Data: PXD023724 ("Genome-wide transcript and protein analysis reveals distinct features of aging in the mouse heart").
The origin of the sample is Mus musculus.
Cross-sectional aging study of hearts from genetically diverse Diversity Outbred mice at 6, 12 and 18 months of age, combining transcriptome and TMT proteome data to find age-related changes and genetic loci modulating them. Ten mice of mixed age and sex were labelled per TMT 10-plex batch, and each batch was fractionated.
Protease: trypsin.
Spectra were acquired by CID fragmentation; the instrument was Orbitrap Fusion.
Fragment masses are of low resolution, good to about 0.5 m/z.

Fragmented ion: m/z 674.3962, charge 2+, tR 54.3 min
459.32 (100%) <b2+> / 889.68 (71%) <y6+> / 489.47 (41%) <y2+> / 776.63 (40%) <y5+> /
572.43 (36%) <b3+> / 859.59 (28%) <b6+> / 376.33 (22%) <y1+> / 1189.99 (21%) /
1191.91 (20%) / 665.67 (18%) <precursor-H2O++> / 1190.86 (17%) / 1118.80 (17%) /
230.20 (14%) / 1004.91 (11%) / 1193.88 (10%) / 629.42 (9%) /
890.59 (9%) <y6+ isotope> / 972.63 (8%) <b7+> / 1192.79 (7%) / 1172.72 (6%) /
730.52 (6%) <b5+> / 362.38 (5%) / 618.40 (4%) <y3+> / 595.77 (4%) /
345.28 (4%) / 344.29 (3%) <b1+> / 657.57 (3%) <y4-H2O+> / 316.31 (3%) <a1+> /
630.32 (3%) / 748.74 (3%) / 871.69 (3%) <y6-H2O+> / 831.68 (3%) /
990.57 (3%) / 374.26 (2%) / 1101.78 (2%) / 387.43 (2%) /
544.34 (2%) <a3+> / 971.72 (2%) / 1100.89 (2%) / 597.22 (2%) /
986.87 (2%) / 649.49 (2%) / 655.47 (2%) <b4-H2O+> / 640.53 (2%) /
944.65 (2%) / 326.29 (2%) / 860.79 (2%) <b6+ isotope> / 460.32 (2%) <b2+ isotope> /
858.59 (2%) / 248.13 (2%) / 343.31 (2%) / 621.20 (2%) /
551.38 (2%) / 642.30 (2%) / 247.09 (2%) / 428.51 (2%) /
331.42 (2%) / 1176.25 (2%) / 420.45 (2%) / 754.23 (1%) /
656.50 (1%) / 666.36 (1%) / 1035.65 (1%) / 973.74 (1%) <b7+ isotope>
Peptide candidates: {"(tmt)-NDITGELK(tmt)": "99%"}
Modifications: a TMT 6/10/11-plex tag on the N-terminus and a TMT 6/10/11-plex tag on K8
Elemental formula: C53[13C]8H104N12[15N]2O19
Cleavages seen: 6 of 7
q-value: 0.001
Protein: NAD(P)H dehydrogenase [quinone] 1 (Nqo1, Q64669)
Neutral mass: 1346.778 Da